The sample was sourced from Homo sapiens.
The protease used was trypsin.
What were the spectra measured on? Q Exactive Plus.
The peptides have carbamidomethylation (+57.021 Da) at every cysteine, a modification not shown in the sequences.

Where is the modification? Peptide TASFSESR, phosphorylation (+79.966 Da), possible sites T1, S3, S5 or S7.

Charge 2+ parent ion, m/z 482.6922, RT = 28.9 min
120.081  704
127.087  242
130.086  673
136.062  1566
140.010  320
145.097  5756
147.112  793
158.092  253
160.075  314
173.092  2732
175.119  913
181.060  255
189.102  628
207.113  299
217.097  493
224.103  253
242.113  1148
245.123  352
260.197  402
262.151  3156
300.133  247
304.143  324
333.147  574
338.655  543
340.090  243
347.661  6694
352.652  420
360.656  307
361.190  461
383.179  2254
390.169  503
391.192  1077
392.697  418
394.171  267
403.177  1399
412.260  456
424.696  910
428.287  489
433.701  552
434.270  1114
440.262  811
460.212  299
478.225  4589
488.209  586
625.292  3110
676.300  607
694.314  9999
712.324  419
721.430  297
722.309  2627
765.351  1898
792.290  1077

There is a fit between b2 at 173.092 and y6 at 792.290 and S3, and none between b2 at 173.092 and y6 at 792.290 and T1. Agreement with b3 at 340.090, y4 at 478.225 and y5 at 625.292 is found for S3 but not for S5. Ion(s) y2 at 262.151, y4 at 478.225 and y5 at 625.292: match for S3, no match for S7. The peptide is TAS(ph)FSESR; the site is S3.

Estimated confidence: high, 99%
Matched peaks:
120.081 → F immonium
145.097 → a2
158.092 → y1-NH3
173.092 → b2
175.119 → y1
242.113 → b3-H3PO4
245.123 → y2-NH3
262.151 → y2
304.143 → y5-H2O++
340.090 → b3
347.661 → y6-H3PO4++
383.179 → y7-H3PO4++
391.192 → y3
433.701 → parent-H3PO4++
460.212 → y4-H2O
478.225 → y4
625.292 → y5
694.314 → y6-H3PO4
765.351 → y7-H3PO4
792.290 → y6